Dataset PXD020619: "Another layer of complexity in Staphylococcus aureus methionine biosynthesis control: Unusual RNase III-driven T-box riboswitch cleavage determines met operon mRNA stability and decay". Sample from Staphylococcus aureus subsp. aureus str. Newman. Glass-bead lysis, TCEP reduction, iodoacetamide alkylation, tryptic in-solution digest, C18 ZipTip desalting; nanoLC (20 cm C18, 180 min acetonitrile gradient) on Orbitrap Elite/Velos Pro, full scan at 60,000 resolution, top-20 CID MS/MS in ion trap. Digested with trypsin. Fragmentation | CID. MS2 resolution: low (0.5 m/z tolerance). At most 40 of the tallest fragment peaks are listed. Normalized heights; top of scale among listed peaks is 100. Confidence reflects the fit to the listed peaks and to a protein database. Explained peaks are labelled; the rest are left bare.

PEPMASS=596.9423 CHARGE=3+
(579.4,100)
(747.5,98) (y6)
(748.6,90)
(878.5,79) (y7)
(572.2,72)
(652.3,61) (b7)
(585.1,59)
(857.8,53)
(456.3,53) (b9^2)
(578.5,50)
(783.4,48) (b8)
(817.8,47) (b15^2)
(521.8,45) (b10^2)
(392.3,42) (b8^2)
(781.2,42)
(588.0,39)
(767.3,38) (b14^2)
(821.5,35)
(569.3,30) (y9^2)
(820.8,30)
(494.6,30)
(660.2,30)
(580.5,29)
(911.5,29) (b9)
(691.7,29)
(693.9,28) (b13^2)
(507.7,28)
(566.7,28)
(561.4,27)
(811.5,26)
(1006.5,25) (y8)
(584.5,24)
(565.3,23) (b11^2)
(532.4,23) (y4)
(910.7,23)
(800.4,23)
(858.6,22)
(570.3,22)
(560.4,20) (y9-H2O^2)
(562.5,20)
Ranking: {"GHSLGEAMQMSQEFTK(+8)": "very strong"}
PTMs: a heavy SILAC label on K16 | Elemental formula: C68[13C]6H117N19[15N]2O26S2 | Monoisotopic mass: 1787.8062 Da | Precursor error: -0.6 ppm | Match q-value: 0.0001